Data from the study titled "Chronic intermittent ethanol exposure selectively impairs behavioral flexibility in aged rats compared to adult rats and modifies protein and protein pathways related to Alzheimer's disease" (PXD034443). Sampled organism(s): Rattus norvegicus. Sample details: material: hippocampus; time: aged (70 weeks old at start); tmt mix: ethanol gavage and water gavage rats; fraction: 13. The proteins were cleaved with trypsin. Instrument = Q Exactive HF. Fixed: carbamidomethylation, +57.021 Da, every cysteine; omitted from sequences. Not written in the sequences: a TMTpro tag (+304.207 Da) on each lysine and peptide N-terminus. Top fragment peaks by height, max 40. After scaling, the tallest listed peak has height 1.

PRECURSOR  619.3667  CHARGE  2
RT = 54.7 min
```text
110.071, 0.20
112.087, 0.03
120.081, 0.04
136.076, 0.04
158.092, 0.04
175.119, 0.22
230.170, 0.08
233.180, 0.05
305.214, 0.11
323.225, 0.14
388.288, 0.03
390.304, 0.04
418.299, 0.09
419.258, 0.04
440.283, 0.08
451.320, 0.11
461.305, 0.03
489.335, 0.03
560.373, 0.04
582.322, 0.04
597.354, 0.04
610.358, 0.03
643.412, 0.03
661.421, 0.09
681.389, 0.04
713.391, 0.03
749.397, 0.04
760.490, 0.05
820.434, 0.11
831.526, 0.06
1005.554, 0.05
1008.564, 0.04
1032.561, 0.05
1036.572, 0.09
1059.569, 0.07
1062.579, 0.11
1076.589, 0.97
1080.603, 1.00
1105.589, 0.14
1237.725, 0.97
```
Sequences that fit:
1) LAATVATMR: secure, 99%
Modified residues: only the fixed ones; Formula: C47[13C]7H97N13[15N]2O15S; Monoisotopic mass: 1236.7185 Da; Precursor mass error: +0.3 ppm; Share of listed intensity explained: 36%; Backbone bonds with an ion: 7 of 8; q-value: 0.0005; Observed mass: 1236.719 Da; Order not shown by the fragments: T7-M8
Peak annotations: y1+ = 175.119 | y7+ = 749.397 | y8+ = 820.434 | b1+ = 418.299 | b2+ = 489.335 | b3+ = 560.373 | b4+ = 661.421 | b5+ = 760.490 | b6+ = 831.526 | y1-NH3+ = 158.092 | b4-H2O+ = 643.412 | a1+ = 390.304 | p-H2O++ = 610.358 | p+ = 1237.725 | immonium R-NH3 = 112.087 | tag ion = 305.214